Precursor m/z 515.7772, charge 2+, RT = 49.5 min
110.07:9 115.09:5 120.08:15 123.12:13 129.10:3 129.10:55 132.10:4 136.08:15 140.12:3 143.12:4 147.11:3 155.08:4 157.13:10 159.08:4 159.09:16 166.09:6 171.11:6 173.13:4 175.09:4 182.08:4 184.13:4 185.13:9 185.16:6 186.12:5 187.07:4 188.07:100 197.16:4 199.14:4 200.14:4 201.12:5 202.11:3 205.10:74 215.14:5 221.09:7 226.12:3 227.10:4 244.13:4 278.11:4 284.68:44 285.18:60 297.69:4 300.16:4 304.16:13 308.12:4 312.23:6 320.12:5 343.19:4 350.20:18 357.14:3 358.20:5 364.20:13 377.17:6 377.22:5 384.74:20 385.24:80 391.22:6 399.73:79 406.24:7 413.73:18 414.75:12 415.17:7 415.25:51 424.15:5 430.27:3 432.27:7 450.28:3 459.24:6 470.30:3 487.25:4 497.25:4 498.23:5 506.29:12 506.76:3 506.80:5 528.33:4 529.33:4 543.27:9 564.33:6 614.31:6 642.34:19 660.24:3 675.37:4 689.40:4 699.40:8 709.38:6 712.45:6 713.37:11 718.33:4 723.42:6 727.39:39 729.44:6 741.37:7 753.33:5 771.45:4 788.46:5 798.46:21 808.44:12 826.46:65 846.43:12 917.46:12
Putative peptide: LAKHGGYVW
Confidence in the match: near certain
Mods: none
Mass error: +0.2 ppm
Bond coverage: 7 of 8
Protein match: Endothelial PAS domain-containing protein 1 (EPAS1, Q99814)
Protein's organism: Homo sapiens
Precursor neutral mass: 1029.540 Da
Residues the ladder does not order: none
Assigned peaks:
  110.07 Imm-H
  136.08 Imm-Y
  157.13 a2
  159.09 Imm-W
  185.13 b2
  205.10 y1
  278.11 GGY internal
  304.16 y2
  364.20 b7^2
  413.73 b8^2
  415.17 HGGY internal
  432.27 b4-H2O
  450.28 b4
  459.24 y8^2
  564.33 b6
  699.40 a7
  709.38 b7-H2O
  718.33 y6
  727.39 b7
  798.46 a8
  808.44 b8-H2O
  826.46 b8
  846.43 y7
  917.46 y8

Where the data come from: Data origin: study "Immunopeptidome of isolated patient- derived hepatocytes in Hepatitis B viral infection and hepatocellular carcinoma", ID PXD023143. The sample analysed here came from Homo sapiens. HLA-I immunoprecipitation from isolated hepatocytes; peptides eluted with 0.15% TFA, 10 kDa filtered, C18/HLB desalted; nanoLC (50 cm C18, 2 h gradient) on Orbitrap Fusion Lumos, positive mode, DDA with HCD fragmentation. Experimental condition: extract: HLA-I bound peptides (immunoprecipitation). Peptides analyzed as is, no protease digest. For these measurements the instrument was Orbitrap Fusion Lumos and fragmentation was done by HCD.